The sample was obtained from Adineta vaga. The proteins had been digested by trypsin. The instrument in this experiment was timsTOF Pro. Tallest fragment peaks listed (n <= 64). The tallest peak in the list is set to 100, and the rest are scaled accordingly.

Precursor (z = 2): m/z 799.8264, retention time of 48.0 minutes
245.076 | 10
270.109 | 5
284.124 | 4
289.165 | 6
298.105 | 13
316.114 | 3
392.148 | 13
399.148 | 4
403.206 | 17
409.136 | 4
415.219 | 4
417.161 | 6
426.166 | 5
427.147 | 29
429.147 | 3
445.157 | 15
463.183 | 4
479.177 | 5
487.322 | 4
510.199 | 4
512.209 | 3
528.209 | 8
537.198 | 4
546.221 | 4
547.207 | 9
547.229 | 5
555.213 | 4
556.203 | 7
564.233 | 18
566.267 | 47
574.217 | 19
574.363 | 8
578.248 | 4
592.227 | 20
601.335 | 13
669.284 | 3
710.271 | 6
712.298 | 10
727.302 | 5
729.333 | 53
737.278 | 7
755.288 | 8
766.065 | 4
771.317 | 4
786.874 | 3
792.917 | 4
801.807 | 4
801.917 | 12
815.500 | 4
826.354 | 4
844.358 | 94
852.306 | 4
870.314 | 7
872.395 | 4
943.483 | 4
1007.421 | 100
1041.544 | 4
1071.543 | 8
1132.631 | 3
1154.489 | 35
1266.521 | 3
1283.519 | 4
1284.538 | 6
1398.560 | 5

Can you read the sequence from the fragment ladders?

Converting the precursor at m/z 799.8264 (2+) to neutral mass gives 1597.638 Da.

We read the y series from the C-terminus, starting from water plus a proton (19.018):
y2 289.165: +270.147 = tentatively N + R, order unknown
y3 403.206: +114.041 = N
y4 566.267: +163.061 = Y
y5 729.333: +163.066 = Y
y6 844.358: +115.025 = D
y7 1007.421: +163.063 = Y
y8 1154.489: +147.068 = F
y10 1398.560: +244.071 = tentatively D + E, or M(+15.99) + P, order unknown
Difference between MH+ and the last y ion: 200.09 = tentatively A + E, order unknown

Here is the b series, read from the N-terminus and starting from a proton (1.007):
b(n) 316.114: +315.107 = tentatively E + W, order unknown
b(n) 445.157: +129.043 = E
b(n) 592.227: +147.070 = F
b(n) 755.288: +163.061 = Y
b(n) 870.314: +115.026 = D

Between the cleavages of b 316.114 and y 1398.560, by the precursor mass: 115.02 = D

Sequence with mass gaps: [200.09 Da]DEFYDYYN[270.147 Da].

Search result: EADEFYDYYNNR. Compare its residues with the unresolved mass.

- EA: calculated 200.080, observed 200.09
- NR: calculated 270.144, observed 270.147
Total: 1597.632 Da calculated, 1597.638 Da from the precursor.

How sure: secure
Peak identities:
int DE: 245.076
y2: 289.165
b3-18: 298.105
b3: 316.114
int DEF: 392.148
y3: 403.206
a4: 417.161
int FYD: 426.166
b4-18: 427.147
b4: 445.157
int ADEF: 463.183
int DEFY: 555.213
int DYYN: 556.203
a5: 564.233
y4: 566.267
b5-18: 574.217
b5: 592.227
y5-17: 712.298
y5: 729.333
b6-18: 737.278
b6: 755.288
y6-18: 826.354
y6: 844.358
b7-18: 852.306
b7: 870.314
y7: 1007.421
y8: 1154.489
y10: 1398.560